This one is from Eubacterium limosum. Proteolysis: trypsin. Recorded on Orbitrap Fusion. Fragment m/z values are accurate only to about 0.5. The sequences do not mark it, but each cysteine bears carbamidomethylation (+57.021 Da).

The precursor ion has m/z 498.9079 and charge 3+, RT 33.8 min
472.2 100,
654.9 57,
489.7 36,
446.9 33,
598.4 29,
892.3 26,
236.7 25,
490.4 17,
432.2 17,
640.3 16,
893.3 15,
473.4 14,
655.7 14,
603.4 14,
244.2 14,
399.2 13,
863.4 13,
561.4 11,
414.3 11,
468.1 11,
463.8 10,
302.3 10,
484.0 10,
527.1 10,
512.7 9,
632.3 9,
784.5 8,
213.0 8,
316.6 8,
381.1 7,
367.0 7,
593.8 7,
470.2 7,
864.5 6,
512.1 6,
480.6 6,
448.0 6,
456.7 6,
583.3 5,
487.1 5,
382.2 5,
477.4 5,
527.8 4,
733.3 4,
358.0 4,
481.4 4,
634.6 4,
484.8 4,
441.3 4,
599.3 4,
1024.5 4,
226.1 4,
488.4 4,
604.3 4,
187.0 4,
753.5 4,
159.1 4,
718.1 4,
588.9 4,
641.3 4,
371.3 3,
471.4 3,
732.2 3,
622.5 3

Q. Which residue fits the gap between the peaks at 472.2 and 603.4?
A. With a residue mass of 131.0, methionine (M) matches the gap of 131.2.

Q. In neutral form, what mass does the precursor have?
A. It comes to 1493.702 Da, via (m/z − 1.00728) × 3.

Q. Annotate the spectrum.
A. 472.2: y4 | 236.7: y4++ | 603.4: y5 | 302.3: y5++ | 367.0: y6++ | 863.4: y7 | 432.2: y7++ | 468.1: y8++ | 654.9: y11++ | 187.0: b2 | 561.4: b5 | 632.3: b6 | 892.3: b8 | 446.9: b8++ | 512.7: b9++ | 159.1: a2 | 473.4: y4 M+1 | 604.3: y5 M+1 | 864.5: y7 M+1 | 893.3: b8 M+1

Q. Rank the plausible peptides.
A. SVFNIAMEMPEAR
Conf.: firm

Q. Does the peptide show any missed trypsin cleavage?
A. No missed sites.

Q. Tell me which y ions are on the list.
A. y4, y5, y6, y7, y8 and y11.

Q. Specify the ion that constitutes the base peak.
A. At m/z 472.2 the ion is y4, which denotes the last 4 residues (PEAR), charge 1+.

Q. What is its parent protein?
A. Phosphoglucomutase (B2M23_05965, A0AAC9W2L6), residues 278 to 290 (shared; other genes: 1).